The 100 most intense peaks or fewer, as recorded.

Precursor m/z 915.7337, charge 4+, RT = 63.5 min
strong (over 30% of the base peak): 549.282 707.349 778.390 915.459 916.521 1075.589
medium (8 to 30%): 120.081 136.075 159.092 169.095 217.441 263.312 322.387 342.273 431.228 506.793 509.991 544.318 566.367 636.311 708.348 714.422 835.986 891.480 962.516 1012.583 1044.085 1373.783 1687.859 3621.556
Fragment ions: 120.081 = imm. F, 136.075 = imm. Y, 159.092 = imm. W, 431.228 = PGLY internal, 544.318 = PGLYI internal, 549.282 = y4, 636.311 = y5, 707.349 = y6, 708.348 = y6 iso1, 778.390 = y7, 891.480 = y8, 962.516 = y9, 1044.085 = y20^2, 1075.589 = y10, 1373.783 = y13
Best match: EYLAEIMFESFNVPGLYIAVQAVLALAASWTSR - 90%
Molecular formula: C171H259N39O48S | Precursor mass error: +8.5 ppm | Intensity explained: 58% | Backbone bonds with an ion: 9 of 32 | Taxon: Homo sapiens | Measured neutral mass: 3658.906 Da

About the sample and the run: In terms of species, the sample is from Homo sapiens. The peptides result from digestion with trypsin. Fragmented using HCD.